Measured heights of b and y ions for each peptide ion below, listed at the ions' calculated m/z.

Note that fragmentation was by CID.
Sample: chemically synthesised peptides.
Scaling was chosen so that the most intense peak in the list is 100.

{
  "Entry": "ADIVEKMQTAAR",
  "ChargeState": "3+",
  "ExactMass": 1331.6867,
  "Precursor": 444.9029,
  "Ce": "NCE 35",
  "peak_list": [[159.1002,2,"y3++"],[187.0713,6,"b2+"],[246.1561,2,"y2+"],[273.6534,1,"y5++"],[300.1554,14,"b3+"],[317.1932,2,"y3+"],[339.1736,1,"y6++"],[394.2046,1,"b7++"],[399.2238,8,"b4+"],[403.2211,6,"y7++"],[418.2408,6,"y4+"],[467.7424,44,"y8++"],[508.7577,7,"b9++"],[517.2766,100,"y9++"],[528.2664,5,"b5+"],[546.2994,2,"y5+"],[573.8186,35,"y10++"],[631.3321,5,"y11++"]]
}

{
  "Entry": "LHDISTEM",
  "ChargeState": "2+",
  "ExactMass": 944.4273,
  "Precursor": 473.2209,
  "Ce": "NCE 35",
  "peak_list": [[150.0583,26,"y1+"],[251.1503,2,"b2+"],[279.1009,10,"y2+"],[334.1741,2,"b6++"],[366.1772,5,"b3+"],[380.1486,16,"y3+"],[398.6954,12,"b7++"],[416.6789,1,"y7++"],[479.2613,7,"b4+"],[566.2933,8,"b5+"],[667.3409,16,"b6+"],[695.2916,1,"y6+"],[796.3835,100,"b7+"]]
}

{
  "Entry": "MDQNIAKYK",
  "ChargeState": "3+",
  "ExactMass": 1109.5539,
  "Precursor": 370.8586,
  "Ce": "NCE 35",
  "peak_list": [[219.6392,1,"y3++"],[247.0747,3,"b2+"],[310.1761,2,"y2+"],[432.7505,15,"y7++"],[438.2711,2,"y3+"],[489.1762,3,"b4+"],[490.2640,100,"y8++"],[509.3082,5,"y4+"]]
}

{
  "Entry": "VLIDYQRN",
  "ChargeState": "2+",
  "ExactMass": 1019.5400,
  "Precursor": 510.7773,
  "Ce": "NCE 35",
  "peak_list": [[213.1598,48,"b2+"],[289.1619,13,"y2+"],[326.2438,13,"b3+"],[404.7010,30,"y6++"],[417.2205,17,"y3+"],[441.2708,13,"b4+"],[444.7505,13,"b7++"],[461.2431,30,"y7++"],[580.2838,22,"y4+"],[604.3341,9,"b5+"],[695.3107,61,"y5+"],[732.3926,9,"b6+"],[808.3948,100,"y6+"],[888.4938,9,"b7+"]]
}

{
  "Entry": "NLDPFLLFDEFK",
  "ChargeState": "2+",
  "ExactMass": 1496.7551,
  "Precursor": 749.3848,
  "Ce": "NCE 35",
  "peak_list": [[228.1343,14,"b2+"],[294.1812,4,"y2+"],[343.1612,16,"b3+"],[423.2238,3,"y3+"],[440.2140,1,"b4+"],[529.7815,1,"y8++"],[538.2507,23,"y4+"],[578.3079,14,"y9++"],[587.2824,7,"b5+"],[635.8214,19,"y10++"],[685.3192,37,"y5+"],[692.3634,7,"y11++"],[700.3665,18,"b6+"],[798.4033,23,"y6+"],[813.4505,21,"b7+"],[911.4873,9,"y7+"],[960.5189,14,"b8+"],[1058.5557,3,"y8+"],[1075.5459,1,"b9+"],[1155.6085,100,"y9+"],[1204.5885,7,"b10+"],[1270.6354,52,"y10+"],[1351.6569,4,"b11+"]]
}

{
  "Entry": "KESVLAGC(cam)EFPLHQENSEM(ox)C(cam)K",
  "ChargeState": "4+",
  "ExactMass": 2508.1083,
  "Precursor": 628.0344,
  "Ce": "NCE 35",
  "peak_list": [[258.1448,2,"b2+"],[314.6869,3,"b6++"],[343.1976,6,"b7++"],[392.6518,2,"y6++"],[423.2129,10,"b8++"],[444.2453,7,"b4+"],[454.1789,2,"y3+"],[463.5359,11,"y11+++"],[487.7342,24,"b9++"],[512.5588,24,"y12+++"],[521.2025,1,"y8++"],[555.5729,4,"y13+++"],[557.3293,16,"b5+"],[561.2684,19,"b10++"],[575.9470,6,"b15+++"],[583.2214,4,"y4+"],[589.7319,4,"y9++"],[608.9165,12,"y14+++"],[609.7948,24,"b11++"],[613.9613,4,"b16+++"],[642.9720,3,"b17+++"],[646.2739,4,"y10++"],[651.6027,6,"y16+++"],[670.2535,4,"y5+"],[685.3879,16,"b7+"],[685.9862,14,"b18+++"],[689.2974,7,"y17+++"],[694.8003,100,"y11++"],[722.3202,1,"y18+++"],[734.8663,1,"b13++"],[751.3309,2,"y19+++"],[768.3345,88,"y12++"],[784.2964,5,"y6+"],[788.3416,1,"b20+++"],[794.3451,5,"y20+++"],[832.8558,72,"y13++"],[845.4186,6,"b8+"],[863.4169,4,"b15++"],[913.3390,12,"y7+"],[920.4384,2,"b16++"],[941.3818,9,"y15++"],[974.4612,8,"b9+"],[976.9004,3,"y16++"],[1121.5295,2,"b10+"]]
}

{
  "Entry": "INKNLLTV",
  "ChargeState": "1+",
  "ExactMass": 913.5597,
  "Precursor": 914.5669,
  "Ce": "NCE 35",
  "peak_list": [[356.2292,5,"b3+"],[470.2722,12,"b4+"],[559.3450,2,"y5+"],[583.3562,35,"b5+"],[687.4399,17,"y6+"],[696.4403,100,"b6+"],[797.4880,80,"b7+"],[801.4828,4,"y7+"]]
}

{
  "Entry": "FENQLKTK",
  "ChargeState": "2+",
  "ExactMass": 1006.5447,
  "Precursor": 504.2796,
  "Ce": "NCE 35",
  "peak_list": [[147.1128,3,"y1+"],[245.1734,3,"y4++"],[248.1605,19,"y2+"],[277.1183,31,"b2+"],[366.2242,23,"y6++"],[376.2554,23,"y3+"],[380.7030,1,"b6++"],[391.1612,6,"b3+"],[430.7455,18,"y7++"],[431.2269,2,"b7++"],[489.3395,38,"y4+"],[519.2198,7,"b4+"],[617.3981,10,"y5+"],[632.3038,30,"b5+"],[731.4410,100,"y6+"],[760.3988,12,"b6+"],[860.4836,9,"y7+"],[861.4465,22,"b7+"]]
}

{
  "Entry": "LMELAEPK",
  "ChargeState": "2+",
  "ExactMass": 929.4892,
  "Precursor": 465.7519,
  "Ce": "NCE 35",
  "peak_list": [[244.1656,12,"y2+"],[245.1318,27,"b2+"],[373.2082,8,"y3+"],[374.1744,12,"b3+"],[409.2098,4,"y7++"],[444.2453,15,"y4+"],[487.2585,6,"b4+"],[557.3293,18,"y5+"],[558.2956,11,"b5+"],[686.3719,100,"y6+"],[687.3382,43,"b6+"],[817.4124,9,"y7+"]]
}

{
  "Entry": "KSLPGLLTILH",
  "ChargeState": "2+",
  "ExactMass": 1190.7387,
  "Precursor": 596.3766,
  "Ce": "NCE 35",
  "peak_list": [[216.1343,2,"b2+"],[242.1499,2,"b5++"],[269.1608,33,"y2+"],[298.6920,4,"y5++"],[329.2183,8,"b3+"],[382.2449,17,"y3+"],[383.7447,6,"y7++"],[405.7578,4,"b8++"],[426.2711,6,"b4+"],[432.2711,12,"y8++"],[483.2926,100,"y4+"],[488.8131,8,"y9++"],[518.8419,13,"b10++"],[532.3292,10,"y10++"],[709.4607,12,"y6+"],[766.4822,10,"y7+"],[810.5084,8,"b8+"],[863.5349,77,"y8+"],[923.5924,15,"b9+"],[976.6190,12,"y9+"],[1036.6765,67,"b10+"],[1063.6510,29,"y10+"]]
}